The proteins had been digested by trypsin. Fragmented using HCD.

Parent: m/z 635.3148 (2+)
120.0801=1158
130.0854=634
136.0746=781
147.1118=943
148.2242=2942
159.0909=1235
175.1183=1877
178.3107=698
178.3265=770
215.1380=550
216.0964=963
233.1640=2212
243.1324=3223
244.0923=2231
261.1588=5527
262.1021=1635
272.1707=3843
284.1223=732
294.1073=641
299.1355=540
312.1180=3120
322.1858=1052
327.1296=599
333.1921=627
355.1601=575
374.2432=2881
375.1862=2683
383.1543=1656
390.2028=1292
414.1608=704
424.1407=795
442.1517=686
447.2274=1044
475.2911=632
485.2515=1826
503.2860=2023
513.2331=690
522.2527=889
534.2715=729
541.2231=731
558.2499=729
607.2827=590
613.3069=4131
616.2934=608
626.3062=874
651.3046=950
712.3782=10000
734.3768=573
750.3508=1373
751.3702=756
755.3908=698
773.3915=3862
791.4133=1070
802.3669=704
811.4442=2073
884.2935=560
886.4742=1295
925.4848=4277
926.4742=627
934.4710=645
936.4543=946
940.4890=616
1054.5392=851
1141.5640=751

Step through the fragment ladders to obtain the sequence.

Neutral precursor mass: 1268.615 Da, from m/z 635.3148 at charge 2+.

y ladder (C-terminus first), start = water + proton (19.018):
y1 175.1183: +156.1005 = R
y2 322.1858: +147.0675 = F
y3 485.2515: +163.0657 = Y
y4 613.3069: +128.0554 = Q
y5 712.3782: +99.0713 = V
y6 811.4442: +99.0660 = V
y7 925.4848: +114.0406 = N
y8 1054.5392: +129.0544 = E
y9 1141.5640: +87.0248 = S
Last y ion to MH+: 128.06 = a gap that may be Q, or A + G (this step gives no order)

b series, read from the N-terminus, beginning at a proton (1.007):
b ion 216.0964: +215.0891 = a gap that may be N + T, or Q + S (this step gives no order)
b ion 558.2499: +342.1535 = a gap, not read here

What the steps support is [gap 128.06]SENVVQYFR; they leave the rest open.

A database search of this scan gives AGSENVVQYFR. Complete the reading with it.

The gap of 128.06 is AG, calculated 128.059.
Whole peptide: calculated 1268.615 Da, measured 1268.615.

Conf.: near certain, 99%
Peak annotations:
ion	m/z
y1	175.1183
y2	322.1858
y3	485.2515
y4	613.3069
y5	712.3782
y6	811.4442
y7	925.4848
y8	1054.5392
y9	1141.5640
b3	216.0964
b6	558.2499
b4-18	327.1296
b5-17	442.1517
b6-17	541.2231
precursor-18(2+)	626.3062
immonium F	120.0801
immonium Y	136.0746